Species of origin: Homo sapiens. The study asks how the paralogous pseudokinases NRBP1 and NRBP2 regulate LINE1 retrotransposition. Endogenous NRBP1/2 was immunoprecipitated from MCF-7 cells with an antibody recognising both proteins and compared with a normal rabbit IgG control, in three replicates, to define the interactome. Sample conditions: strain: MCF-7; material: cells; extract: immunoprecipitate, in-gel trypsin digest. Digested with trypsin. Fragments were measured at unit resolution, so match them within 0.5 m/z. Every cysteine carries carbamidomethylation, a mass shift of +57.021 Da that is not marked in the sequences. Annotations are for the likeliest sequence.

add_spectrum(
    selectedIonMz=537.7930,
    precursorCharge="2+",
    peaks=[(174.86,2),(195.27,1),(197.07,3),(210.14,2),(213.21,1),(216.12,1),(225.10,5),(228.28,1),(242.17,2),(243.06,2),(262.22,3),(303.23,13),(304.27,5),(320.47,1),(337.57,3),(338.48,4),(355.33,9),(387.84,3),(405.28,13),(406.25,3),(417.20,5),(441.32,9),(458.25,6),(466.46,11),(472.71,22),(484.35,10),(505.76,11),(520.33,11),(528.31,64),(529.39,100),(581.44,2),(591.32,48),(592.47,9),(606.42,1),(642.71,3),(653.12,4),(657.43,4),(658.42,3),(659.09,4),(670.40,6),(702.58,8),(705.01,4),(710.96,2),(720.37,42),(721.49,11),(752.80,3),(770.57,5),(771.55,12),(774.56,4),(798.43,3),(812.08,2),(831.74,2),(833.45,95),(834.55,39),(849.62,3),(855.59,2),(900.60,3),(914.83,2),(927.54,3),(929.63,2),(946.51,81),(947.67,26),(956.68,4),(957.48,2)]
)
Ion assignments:
y2 +SR	262.22
y3 +E[Methyl]	405.28
y5 +GE	591.32
y6 +E	720.37
y7 +L	833.45
y7++	417.20
y8 +L	946.51
b3 +KLL	355.33
b4 +E	484.35
b6 +GE	670.40
b8 +E[Methyl]S	900.60
b2-NH3	225.10
b4-H2O	466.46
p-H2O++	528.31
y3 isotope	406.25
y5 isotope	592.47
y6 isotope	721.49
y7 isotope	834.55
y8 isotope	947.67
Rank 1: KLLEGEE[Methyl]SR
Certainty: moderate
Next best: KLLEGEETR, very weak